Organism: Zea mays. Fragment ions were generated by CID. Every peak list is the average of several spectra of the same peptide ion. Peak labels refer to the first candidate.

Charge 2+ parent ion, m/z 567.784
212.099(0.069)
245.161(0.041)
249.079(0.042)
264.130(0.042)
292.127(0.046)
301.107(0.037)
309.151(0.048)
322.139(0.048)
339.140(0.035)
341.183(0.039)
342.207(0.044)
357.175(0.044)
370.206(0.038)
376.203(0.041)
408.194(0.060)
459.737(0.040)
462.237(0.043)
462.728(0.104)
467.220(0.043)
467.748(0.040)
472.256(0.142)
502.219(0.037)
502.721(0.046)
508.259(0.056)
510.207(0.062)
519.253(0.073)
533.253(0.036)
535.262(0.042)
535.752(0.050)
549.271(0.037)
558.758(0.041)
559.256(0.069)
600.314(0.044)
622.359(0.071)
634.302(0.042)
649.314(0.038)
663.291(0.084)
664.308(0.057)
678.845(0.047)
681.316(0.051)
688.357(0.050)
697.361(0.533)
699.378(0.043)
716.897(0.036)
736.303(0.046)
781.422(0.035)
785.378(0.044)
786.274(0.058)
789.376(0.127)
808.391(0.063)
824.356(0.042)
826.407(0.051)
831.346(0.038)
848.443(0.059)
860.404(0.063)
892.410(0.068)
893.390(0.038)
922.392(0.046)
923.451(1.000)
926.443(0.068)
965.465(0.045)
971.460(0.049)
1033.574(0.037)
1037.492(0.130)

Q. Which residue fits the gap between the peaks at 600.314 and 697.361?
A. Taking the difference yields 97.047, in agreement with proline (P), residue mass 97.053.

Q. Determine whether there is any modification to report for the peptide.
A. The answer is no.

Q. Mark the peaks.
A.
ion	m/z
y4	472.256
y5 +Q	600.314
y6 +P	697.361
y7 +E	826.407
y8 +P	923.451
y8^2	462.237
y9 +N	1037.492
y9^2	519.253
b2 +PN	212.099
b3 +P	309.151
b5 +EP	535.262
b6 +Q	663.291
y7-18	808.391
b3-17	292.127
precursor-18^2	558.758
precursor-17^2	559.256

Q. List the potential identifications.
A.
#1 PNPEPQPMPK - very high, 99%

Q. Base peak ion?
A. The ion at m/z 923.451 is y8, corresponding to the last 8 residues (PEPQPMPK), charge 1+.

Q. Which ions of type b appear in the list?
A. b2, b3, b5 and b6.